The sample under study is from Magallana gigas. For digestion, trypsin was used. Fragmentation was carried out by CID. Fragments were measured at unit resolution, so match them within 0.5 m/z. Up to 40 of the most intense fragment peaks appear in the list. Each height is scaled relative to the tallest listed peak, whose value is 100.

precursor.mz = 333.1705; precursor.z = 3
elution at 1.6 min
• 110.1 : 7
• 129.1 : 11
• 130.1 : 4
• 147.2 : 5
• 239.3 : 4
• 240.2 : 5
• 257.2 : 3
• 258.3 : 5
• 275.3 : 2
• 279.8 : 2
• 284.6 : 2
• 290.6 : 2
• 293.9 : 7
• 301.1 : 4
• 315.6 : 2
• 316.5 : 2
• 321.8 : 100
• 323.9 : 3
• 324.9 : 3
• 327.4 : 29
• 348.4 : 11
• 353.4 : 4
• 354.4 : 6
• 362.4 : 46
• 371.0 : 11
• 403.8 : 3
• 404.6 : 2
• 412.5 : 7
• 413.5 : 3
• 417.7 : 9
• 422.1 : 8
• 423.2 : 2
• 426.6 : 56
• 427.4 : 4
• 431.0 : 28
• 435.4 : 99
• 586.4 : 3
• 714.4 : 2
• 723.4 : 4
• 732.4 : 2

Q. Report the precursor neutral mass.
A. Mass (neutral) 996.490 Da, computed as (m/z − 1.00728) × 3.

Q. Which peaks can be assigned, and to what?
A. 147.2 [y1], 275.3 [y2], 431.0 [y6(2+)], 301.1 [b2], 586.4 [b4], 293.9 [b4(2+)], 723.4 [b5], 362.4 [b5(2+)], 426.6 [b6(2+)], 129.1 [y1-18], 257.2 [y2-18], 422.1 [y6-18(2+) or y6-17(2+)], 327.4 [parent-18(3+)]

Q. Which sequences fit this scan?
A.
  HYREHQK (confident, 99%)

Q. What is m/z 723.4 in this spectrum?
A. That peak, m/z 723.4, is b5: the first 5 residues (HYREH), charge 1+.

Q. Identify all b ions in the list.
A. b2, b4, b5 and b6.